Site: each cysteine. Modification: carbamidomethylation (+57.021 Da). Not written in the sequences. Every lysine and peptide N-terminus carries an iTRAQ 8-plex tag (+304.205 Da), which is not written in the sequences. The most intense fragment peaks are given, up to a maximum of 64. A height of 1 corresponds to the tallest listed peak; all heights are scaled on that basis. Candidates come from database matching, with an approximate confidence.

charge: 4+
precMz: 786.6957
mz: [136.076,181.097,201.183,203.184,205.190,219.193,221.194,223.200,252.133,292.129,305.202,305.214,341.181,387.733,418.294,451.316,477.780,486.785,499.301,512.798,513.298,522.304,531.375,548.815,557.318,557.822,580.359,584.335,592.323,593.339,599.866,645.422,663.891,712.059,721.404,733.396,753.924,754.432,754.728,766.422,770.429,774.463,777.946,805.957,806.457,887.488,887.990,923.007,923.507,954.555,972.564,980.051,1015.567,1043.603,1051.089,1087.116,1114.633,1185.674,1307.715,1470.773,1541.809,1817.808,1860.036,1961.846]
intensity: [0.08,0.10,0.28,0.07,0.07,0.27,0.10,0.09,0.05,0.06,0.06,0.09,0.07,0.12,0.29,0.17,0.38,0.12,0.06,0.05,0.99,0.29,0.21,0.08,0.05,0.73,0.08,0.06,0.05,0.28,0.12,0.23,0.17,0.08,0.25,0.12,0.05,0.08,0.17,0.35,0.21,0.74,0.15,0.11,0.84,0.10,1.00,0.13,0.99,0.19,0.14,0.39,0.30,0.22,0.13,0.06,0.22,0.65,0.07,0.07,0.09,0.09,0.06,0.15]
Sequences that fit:
1. IINEPTAAAIAYGLDQKGEEK, 99%
Modifications: only the fixed ones
Error: -3.3 ppm
Matched intensity: 58%
Bond coverage: 18 of 20
Order not shown by the fragments: P5-T6, G18-E19
Interpreted peaks: y1 = 451.316, y2 = 580.359, y4 = 766.422, y5++ = 599.866, y6++ = 663.891, y7++ = 721.404, y8++ = 777.946, y9++ = 806.457, y10++ = 887.990, y10+++ = 592.323, y11++ = 923.507, y12++ = 980.051, y13++ = 1015.567, y14++ = 1051.089, b1 = 418.294, b2 = 531.375, b3 = 645.422, b4 = 774.463, b6 = 972.564, b7 = 1043.603, b8 = 1114.633, b9 = 1185.674, b6-H2O = 954.555, int. AYG = 292.129, int. PTAA = 341.181, imm. Y = 136.076, whole tag = 305.214

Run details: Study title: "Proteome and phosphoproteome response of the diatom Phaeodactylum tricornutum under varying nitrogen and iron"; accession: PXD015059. The sample was prepared from Phaeodactylum tricornutum. Acquisition was done on LTQ Orbitrap Velos.